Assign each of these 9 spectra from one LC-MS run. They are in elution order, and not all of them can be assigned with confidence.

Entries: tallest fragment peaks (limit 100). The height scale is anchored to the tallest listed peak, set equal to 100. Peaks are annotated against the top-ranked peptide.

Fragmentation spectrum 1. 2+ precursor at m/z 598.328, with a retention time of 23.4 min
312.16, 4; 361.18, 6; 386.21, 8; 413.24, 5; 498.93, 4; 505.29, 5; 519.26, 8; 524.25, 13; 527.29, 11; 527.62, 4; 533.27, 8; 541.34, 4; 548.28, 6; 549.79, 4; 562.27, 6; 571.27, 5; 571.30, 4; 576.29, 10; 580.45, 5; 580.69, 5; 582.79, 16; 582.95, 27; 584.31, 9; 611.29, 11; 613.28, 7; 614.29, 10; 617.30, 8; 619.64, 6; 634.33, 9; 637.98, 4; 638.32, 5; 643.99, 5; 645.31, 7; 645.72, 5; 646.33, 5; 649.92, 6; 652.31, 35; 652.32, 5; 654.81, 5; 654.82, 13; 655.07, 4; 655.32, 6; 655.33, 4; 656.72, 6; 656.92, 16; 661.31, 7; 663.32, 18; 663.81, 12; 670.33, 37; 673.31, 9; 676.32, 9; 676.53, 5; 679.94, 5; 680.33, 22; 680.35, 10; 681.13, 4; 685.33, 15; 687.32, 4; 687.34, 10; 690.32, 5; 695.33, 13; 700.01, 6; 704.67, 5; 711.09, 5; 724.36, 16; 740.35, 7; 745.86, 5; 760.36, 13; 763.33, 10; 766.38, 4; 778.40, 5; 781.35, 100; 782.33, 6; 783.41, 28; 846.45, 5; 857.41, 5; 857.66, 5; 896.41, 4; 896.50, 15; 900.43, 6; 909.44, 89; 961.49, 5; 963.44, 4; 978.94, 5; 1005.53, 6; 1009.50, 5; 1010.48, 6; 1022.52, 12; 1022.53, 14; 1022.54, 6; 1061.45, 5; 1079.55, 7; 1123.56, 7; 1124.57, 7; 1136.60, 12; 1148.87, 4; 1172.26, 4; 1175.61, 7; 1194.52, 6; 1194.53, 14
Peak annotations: 413.24 = b(4), 505.29 = y(8)++, 533.27 = y(4), 652.32 = y(5)-H2O, 670.33 = y(5), 766.38 = y(6)-NH3, 778.40 = b(7), 783.41 = y(6), 896.50 = y(7)
First choice: ADLLLHDKDR
Reliability: 90%
Alternatives: -
Monoisotopic mass: 1194.6357 Da
Intensity explained: 11%
Bond coverage: 6 of 9
Measured neutral mass: 1194.641 Da
Order not fixed by the main ion series: A1-D2, K8-R10

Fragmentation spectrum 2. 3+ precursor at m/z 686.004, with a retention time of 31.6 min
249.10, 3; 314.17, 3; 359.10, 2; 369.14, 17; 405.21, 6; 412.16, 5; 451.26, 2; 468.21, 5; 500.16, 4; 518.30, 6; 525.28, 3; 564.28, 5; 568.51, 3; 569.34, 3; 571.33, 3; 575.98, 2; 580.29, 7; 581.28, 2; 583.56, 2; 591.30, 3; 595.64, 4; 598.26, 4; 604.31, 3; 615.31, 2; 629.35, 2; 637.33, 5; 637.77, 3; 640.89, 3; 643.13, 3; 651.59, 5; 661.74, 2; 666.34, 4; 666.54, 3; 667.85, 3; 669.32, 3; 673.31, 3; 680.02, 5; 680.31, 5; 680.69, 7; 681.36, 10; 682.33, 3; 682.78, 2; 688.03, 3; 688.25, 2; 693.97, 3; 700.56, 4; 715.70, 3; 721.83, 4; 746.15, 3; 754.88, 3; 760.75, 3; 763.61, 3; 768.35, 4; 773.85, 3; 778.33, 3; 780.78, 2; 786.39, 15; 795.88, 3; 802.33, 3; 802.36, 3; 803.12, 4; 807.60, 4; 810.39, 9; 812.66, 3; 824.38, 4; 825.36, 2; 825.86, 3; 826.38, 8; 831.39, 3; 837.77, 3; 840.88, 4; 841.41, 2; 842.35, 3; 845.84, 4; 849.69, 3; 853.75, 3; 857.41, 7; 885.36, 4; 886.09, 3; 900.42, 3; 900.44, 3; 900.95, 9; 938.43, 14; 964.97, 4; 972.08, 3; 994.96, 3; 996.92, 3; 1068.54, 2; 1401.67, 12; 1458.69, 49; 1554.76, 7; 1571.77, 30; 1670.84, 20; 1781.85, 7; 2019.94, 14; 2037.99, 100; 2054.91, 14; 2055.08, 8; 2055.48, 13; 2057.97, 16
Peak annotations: 369.14 = b(3)-NH3, 405.21 = y(3), 468.21 = b(4)-NH3, 518.30 = y(4), 525.28 = y(8)-H2O++, 591.30 = y(9)++, 637.33 = b(6)-H2O, 681.36 = y(5), 786.39 = y(13)++, 810.39 = y(6), 857.41 = b(8)-H2O, 900.44 = y(15)++, 1401.67 = y(11), 1458.69 = y(12), 1554.76 = y(13)-NH3, 1571.77 = y(13), 1670.84 = y(14), 1781.85 = y(15)-H2O
First choice: QQEVLGGYNKEEYITER
Reliability: 99%
Alternatives: -
Monoisotopic mass: 2054.9909 Da
Intensity explained: 33%
Bond coverage: 10 of 16
Measured neutral mass: 2054.990 Da
Order not fixed by the main ion series: G7-Y8, N9-E11, T15-R17

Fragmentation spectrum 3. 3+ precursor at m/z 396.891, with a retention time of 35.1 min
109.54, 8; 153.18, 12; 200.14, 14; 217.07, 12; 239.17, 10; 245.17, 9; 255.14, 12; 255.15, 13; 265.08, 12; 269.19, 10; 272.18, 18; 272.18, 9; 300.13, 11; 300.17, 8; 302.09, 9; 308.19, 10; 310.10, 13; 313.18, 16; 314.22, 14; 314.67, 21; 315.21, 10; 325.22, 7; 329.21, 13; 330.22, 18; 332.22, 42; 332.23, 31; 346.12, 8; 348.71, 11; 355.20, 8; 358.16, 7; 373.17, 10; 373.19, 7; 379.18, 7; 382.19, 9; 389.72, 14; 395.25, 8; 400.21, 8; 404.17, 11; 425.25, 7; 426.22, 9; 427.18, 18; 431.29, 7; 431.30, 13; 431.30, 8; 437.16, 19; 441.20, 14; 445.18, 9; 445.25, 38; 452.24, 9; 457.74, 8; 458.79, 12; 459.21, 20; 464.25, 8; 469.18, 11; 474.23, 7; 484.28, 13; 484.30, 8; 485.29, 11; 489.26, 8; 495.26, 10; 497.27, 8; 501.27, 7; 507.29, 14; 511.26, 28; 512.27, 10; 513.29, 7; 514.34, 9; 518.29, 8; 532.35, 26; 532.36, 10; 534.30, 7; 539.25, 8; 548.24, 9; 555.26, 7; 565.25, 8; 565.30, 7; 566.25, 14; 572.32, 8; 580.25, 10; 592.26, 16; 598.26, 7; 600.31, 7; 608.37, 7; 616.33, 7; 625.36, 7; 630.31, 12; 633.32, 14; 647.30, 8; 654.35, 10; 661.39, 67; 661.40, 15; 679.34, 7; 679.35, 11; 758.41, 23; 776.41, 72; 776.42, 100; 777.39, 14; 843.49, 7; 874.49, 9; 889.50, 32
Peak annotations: 272.18 = a(2), 300.17 = b(2), 314.22 = y(3)-H2O, 332.22 = y(3), 346.12 = internal-DET, 358.16 = internal-LDE, 395.25 = b(3)-H2O, 431.30 = y(4), 445.25 = y(8)++, 459.21 = internal-LDET, 514.34 = y(5)-H2O, 532.35 = y(5), 661.39 = y(6), 758.41 = y(7)-H2O, 776.42 = y(7), 889.50 = y(8)
First choice: WILDETVKGK
Reliability: 99%
Alternatives: -
Monoisotopic mass: 1187.6550 Da
Intensity explained: 31%
Bond coverage: 6 of 9
Measured neutral mass: 1187.651 Da
Order not fixed by the main ion series: W1-I2, K8-K10

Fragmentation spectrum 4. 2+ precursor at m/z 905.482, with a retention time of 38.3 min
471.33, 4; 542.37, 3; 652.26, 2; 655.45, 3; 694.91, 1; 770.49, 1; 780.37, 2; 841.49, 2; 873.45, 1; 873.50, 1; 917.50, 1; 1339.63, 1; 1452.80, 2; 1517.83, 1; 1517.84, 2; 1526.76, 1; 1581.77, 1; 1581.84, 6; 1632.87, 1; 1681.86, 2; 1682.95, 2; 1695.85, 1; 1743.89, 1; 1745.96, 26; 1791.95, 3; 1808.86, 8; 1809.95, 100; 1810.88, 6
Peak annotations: 471.33 = y(4), 542.37 = y(5), 652.26 = b(5), 655.45 = y(6), 770.49 = y(7), 780.37 = b(6), 917.50 = y(8), 1339.63 = b(11), 1452.80 = y(12), 1517.84 = y(13)-CH4SO, 1581.84 = y(13), 1632.87 = y(14)-CH4SO, 1809.95 = parent
First choice: LDEFM(ox)KLM(ox)DIAPVKK
Reliability: 90%
Alternatives: -
Monoisotopic mass: 1808.9416 Da
Intensity explained: 69%
Bond coverage: 9 of 14
Measured neutral mass: 1808.949 Da
Order not fixed by the main ion series: L1-D2, F4-M5, P12-K15

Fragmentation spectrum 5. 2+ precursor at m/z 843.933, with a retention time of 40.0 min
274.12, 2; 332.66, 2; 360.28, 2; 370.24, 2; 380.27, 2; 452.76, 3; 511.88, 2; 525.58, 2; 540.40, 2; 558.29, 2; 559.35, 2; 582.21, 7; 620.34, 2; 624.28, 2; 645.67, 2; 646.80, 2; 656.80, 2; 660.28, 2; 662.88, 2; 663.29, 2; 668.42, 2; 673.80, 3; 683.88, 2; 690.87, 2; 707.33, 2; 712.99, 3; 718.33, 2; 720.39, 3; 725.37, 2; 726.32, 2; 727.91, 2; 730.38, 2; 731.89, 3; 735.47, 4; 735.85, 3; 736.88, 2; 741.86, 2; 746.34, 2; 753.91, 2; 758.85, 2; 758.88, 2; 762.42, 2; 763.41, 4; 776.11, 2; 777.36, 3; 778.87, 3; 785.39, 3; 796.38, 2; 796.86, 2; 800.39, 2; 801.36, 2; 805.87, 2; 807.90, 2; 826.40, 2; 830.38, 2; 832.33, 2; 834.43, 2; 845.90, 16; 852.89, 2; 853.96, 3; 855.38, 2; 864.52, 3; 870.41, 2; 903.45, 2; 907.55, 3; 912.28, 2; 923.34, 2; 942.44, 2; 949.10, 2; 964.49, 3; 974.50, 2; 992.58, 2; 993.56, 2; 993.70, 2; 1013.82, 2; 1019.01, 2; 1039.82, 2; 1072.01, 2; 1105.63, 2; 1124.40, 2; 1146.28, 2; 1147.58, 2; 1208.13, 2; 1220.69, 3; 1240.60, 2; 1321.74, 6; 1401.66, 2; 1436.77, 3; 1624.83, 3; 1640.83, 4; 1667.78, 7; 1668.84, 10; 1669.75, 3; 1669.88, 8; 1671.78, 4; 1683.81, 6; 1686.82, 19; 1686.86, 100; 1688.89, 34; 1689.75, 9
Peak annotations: 582.21 = b(5), 735.47 = y(6), 864.52 = y(7), 992.58 = y(8), 1220.69 = y(10), 1321.74 = y(11), 1436.77 = y(12), 1686.86 = parent
First choice: YSDTDLQEFKTVIK
Reliability: 90%
Alternatives: -
Monoisotopic mass: 1685.8512 Da
Intensity explained: 31%
Bond coverage: 7 of 13
Measured neutral mass: 1685.851 Da
Order not fixed by the main ion series: Y1-S2, F9-K14

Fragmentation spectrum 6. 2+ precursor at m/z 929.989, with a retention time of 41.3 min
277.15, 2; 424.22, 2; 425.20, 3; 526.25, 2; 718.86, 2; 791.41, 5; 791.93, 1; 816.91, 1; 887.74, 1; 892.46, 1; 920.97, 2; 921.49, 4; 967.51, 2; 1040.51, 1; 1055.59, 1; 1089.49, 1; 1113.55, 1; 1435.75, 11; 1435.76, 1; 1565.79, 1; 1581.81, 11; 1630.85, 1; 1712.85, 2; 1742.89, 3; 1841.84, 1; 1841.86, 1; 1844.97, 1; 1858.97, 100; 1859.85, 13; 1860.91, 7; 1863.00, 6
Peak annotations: 277.15 = b(2), 424.22 = b(3), 425.20 = y(3), 526.25 = y(4), 892.46 = b(7), 920.97 = parent-H2O++, 967.51 = y(8), 1435.75 = y(12), 1565.79 = y(13)-NH3, 1712.85 = b(14), 1858.97 = parent
First choice: LYFPNKESLQLTYDK
Reliability: 90%
Alternatives: -
Monoisotopic mass: 1857.9513 Da
Intensity explained: 67%
Bond coverage: 6 of 14
Measured neutral mass: 1857.963 Da
Order not fixed by the main ion series: L1-Y2, P4-E7, S8-L11, Y13-D14

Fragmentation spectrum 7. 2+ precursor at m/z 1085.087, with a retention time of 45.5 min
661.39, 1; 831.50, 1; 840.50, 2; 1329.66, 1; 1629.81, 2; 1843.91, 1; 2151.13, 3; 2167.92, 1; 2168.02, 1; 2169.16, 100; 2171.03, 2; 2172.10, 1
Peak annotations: 661.39 = y(7), 831.50 = y(9), 840.50 = b(7), 1329.66 = y(14), 1629.81 = y(16), 1843.91 = y(18), 2169.16 = parent
First choice: IVILTHYNPDGDAVGSSLGLK
Reliability: 90%
Alternatives: -
Monoisotopic mass: 2168.1477 Da
Intensity explained: 92%
Bond coverage: 5 of 20
Measured neutral mass: 2168.159 Da
Order not fixed by the main ion series: I1-I3, L4-T5, H6-Y7, N8-D12, A13-V14, G15-K21

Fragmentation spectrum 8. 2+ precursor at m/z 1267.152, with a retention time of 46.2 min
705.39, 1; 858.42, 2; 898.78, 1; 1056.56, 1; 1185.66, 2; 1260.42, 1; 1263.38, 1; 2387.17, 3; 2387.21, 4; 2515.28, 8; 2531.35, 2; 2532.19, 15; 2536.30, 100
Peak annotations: 705.39 = y(6), 858.42 = b(8), 1056.56 = b(10), 2387.17 = b(22)
First choice: KLEGVSEDVVKGTEEDIQTLTDK
Reliability: 60%
Alternatives: -
Measured neutral mass: 2532.289 Da

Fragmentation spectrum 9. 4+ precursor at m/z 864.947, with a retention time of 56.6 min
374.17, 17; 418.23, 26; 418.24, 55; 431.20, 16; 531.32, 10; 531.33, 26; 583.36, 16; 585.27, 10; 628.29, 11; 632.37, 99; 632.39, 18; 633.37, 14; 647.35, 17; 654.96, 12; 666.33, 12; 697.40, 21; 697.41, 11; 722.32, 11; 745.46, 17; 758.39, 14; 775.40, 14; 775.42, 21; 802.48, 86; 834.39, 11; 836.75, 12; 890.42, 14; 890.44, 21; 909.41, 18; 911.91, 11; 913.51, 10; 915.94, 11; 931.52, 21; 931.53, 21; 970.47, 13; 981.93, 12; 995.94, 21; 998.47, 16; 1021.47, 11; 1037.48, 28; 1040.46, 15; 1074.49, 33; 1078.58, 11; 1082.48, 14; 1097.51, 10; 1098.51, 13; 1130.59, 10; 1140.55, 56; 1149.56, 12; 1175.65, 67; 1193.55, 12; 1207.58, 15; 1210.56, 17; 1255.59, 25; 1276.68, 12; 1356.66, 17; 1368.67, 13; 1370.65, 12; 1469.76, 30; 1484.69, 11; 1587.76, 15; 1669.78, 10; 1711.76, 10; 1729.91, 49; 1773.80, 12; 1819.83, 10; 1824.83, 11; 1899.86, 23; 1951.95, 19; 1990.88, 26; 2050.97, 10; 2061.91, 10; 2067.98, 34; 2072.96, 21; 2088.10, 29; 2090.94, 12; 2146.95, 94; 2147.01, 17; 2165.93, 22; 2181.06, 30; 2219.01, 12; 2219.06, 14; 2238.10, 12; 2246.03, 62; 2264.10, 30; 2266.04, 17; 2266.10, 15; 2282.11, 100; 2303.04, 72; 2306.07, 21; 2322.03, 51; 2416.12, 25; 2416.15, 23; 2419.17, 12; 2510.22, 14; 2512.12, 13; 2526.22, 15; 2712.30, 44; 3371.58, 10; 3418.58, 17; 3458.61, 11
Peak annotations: 374.17 = internal-PFE, 418.24 = y(4), 431.20 = internal-PFEG, 531.33 = y(5), 585.27 = b(6), 628.29 = b(12)++, 632.37 = y(6), 722.32 = b(7), 745.46 = y(7), 802.48 = y(8), 913.51 = y(9)-H2O, 931.52 = y(9), 970.47 = a(9), 998.47 = b(9), 1078.58 = y(10), 1140.55 = b(11), 1175.65 = y(11), 1255.59 = b(12), 1276.68 = y(12), 1356.66 = b(26)++, 1368.67 = b(13), 1711.76 = b(17), 1824.83 = b(18), 2050.97 = b(20)-NH3, 2067.98 = b(20), 2181.06 = b(21), 2264.10 = b(22)-H2O, 2282.11 = b(22), 2526.22 = b(24), 2712.30 = b(26)
First choice: GGNENIHLYAADIDGGNLKDLTPFEGITLGSVR
Reliability: 99%
Alternatives: -
Monoisotopic mass: 3455.7321 Da
Intensity explained: 40%
Bond coverage: 18 of 32
Measured neutral mass: 3455.759 Da
Order not fixed by the main ion series: G1-I6, L8-Y9, D14-N17, K19-D20, G30-R33

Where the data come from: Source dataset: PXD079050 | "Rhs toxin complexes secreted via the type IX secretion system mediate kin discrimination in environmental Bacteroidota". The sample was sourced from Chryseobacterium nematophagum. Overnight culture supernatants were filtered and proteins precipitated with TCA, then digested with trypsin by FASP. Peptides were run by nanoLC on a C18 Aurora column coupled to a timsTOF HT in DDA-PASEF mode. Experimental condition: material: culture supernatant (secreted proteins); time: overnight culture; extract: TCA precipitation. Protease for the digest: trypsin. Spectra were acquired on timsTOF HT.